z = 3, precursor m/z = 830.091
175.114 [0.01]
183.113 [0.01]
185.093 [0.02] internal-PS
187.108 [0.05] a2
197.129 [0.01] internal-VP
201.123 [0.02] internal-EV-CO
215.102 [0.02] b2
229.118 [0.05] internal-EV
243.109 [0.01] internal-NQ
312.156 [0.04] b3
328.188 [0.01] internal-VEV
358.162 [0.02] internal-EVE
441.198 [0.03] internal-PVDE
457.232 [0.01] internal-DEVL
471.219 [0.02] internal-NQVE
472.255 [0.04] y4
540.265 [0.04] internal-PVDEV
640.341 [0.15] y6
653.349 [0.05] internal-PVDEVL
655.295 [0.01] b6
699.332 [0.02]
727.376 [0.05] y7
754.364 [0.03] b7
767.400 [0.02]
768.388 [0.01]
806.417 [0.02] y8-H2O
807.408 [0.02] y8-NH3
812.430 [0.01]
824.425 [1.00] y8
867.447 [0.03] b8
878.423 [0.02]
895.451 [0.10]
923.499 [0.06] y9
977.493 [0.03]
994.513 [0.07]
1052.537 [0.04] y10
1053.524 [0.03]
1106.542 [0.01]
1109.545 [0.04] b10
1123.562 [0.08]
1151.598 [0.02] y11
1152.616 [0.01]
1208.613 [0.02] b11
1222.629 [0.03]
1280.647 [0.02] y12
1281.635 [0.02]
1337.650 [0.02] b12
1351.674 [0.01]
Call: DVPVDEVLNQVEVEVPSPAPAER (98%)
PTMs: none | Molecular formula: C108H174N28O39 | Monoisotopic mass: 2487.2493 Da | Matched intensity: 80% | Backbone bonds with an ion: 14 of 22 | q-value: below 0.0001 | Source protein: Involucrin repeat protein (SMACR_04816, A0A8S8ZXQ8) | Protein positions: 2287-2309

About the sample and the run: Material from Sordaria macrospora was analysed. Experimental condition: strain: R19027 (wild type); genotype: wild type; genome: PRJNA391581; material: mycelium; time: 7 days; medium: BMM liquid medium; method: trypsin digestion, pH 8. The digesting enzyme was trypsin.